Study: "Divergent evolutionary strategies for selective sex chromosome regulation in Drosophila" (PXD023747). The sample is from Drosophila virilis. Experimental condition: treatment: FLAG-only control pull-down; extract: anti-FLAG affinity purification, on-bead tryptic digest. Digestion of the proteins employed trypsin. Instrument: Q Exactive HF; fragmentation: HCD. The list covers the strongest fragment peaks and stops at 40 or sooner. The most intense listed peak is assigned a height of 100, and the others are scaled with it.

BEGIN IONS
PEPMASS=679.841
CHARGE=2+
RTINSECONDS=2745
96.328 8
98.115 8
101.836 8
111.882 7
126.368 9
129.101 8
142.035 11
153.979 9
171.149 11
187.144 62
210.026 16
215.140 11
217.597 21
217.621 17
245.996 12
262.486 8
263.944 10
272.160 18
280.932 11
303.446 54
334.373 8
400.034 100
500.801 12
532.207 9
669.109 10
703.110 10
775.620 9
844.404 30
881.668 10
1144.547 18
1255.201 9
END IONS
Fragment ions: y8 = 844.404, y12 = 1144.547, b2 +TL = 215.140, b3 +G = 272.160, y1-H2O = 129.101, a2 = 187.144
Matches:
* TLGATAGHDAMSVK: 60%